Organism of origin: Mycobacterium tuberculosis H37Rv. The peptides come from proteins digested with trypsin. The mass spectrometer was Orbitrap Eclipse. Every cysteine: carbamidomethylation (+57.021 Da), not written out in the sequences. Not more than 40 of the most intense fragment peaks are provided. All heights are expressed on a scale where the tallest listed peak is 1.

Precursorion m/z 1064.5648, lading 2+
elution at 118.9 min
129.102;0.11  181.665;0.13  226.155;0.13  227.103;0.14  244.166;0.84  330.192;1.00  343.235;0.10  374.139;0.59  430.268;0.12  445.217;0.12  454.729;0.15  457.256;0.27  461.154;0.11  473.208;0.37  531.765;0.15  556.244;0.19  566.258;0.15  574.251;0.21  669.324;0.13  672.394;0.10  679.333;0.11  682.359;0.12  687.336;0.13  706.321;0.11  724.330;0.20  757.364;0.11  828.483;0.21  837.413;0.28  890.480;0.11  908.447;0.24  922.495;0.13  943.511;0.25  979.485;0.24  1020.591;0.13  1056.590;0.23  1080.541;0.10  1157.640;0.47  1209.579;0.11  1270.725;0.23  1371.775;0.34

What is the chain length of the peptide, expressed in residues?
20 residues long.

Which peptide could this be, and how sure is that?
VGQPEM[Oxidation]VTLTIDGVEISVPK
Reliability: confident, 99%

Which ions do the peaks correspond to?
244.166: y2, 343.235: y3, 430.268: y4, 672.394: y6, 828.483: y8, 943.511: y9, 1056.590: y10, 1157.640: y11, 1270.725: y12, 1371.775: y13, 922.495: y17²⁺, 757.364: b7, 226.155: y2-H2O, 129.102: a2, 374.139: internal-PEM[Oxidation], 473.208: internal-PEM[Oxidation]V, 574.251: internal-PEM[Oxidation]VT, 687.336: internal-PEM[Oxidation]VTL
Looks chimeric with: HEDLASALAATELTEDDLVD/2 at m/z 1064.50, with 566.258: b5, 724.330: b7, 837.413: b8, 908.447: b9, 979.485: b10, 1080.541: b11, 1209.579: b12